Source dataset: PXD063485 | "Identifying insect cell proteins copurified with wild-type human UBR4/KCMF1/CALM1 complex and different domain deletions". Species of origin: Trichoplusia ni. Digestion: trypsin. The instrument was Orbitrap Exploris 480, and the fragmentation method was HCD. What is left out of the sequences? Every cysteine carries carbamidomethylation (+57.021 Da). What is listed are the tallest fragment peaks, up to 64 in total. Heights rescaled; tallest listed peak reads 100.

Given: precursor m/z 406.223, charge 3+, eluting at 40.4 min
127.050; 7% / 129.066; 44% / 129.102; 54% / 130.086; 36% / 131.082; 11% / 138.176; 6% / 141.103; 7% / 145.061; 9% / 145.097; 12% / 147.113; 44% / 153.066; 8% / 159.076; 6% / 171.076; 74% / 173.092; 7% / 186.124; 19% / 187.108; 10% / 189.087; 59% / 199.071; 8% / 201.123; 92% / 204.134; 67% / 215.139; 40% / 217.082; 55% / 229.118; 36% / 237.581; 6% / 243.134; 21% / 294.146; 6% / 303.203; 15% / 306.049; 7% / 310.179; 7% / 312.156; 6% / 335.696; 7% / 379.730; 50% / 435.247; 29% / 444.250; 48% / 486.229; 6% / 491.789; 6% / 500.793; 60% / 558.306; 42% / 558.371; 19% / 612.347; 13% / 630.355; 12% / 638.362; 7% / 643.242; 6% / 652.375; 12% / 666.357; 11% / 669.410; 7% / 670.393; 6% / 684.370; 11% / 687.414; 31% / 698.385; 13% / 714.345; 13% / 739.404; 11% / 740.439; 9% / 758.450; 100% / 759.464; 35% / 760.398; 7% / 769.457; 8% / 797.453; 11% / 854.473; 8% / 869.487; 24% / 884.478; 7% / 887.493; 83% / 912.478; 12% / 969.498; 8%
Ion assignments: {"129.102": "y1-H2O", "130.086": "y1-NH3", "147.113": "y1", "186.124": "y2-H2O", "187.108": "y2-NH3", "189.087": "a2", "199.071": "b2-H2O", "201.123": "DL-CO internal", "204.134": "y2", "215.139": "LE-CO internal", "217.082": "b2", "229.118": "DL internal", "243.134": "LE internal", "303.203": "y3", "312.156": "b3-H2O", "335.696": "y6-NH3²⁺", "379.730": "y7²⁺", "435.247": "y8-H2O²⁺", "444.250": "y8²⁺", "486.229": "EAER internal", "491.789": "y9-H2O²⁺", "500.793": "y9²⁺", "558.306": "y10²⁺", "558.371": "y5", "669.410": "y6-H2O", "670.393": "y6-NH3", "687.414": "y6", "740.439": "y7-H2O", "758.450": "y7", "869.487": "y8-H2O", "887.493": "y8"}
Peptide candidates: {"TDLEAERVVGK": "99%"}
Cleavages seen: 9 of 10 | Protein match: small monomeric GTPase (LOC113497012, A0A7E5VVU4) | Residues: 118-128 | Taxon: Trichoplusia ni | Measured neutral mass: 1215.647 Da | Residues whose order the peaks leave open: R7-V8